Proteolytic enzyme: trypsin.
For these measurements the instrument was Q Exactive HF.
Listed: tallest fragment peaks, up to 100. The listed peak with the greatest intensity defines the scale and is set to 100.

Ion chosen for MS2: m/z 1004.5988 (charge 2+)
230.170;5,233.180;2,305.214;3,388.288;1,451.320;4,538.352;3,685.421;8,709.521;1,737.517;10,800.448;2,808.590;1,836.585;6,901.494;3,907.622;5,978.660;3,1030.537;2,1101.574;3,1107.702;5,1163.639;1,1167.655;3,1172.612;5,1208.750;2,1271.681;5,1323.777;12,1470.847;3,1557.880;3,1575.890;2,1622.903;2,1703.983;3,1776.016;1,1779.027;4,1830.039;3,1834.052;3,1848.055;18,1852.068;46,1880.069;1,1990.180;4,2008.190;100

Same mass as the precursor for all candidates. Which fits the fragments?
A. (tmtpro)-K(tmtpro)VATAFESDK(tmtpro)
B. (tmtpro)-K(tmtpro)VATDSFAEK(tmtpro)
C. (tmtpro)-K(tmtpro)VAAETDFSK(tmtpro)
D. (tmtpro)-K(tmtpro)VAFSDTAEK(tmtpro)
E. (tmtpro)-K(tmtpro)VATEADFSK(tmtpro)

C

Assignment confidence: secure, 99%
Identified fragments:
y1+ 451.320
y2+ 538.352
y3+ 685.421
y4+ 800.448
y5+ 901.494
y6+ 1030.537
y7+ 1101.574
y8+ 1172.612
y9+ 1271.681
b1+ 737.517
b2+ 836.585
b3+ 907.622
b4+ 978.660
b5+ 1107.702
b6+ 1208.750
b7+ 1323.777
b8+ 1470.847
b9+ 1557.880
a1+ 709.521
a2+ 808.590
p+ 2008.190
whole tag 305.214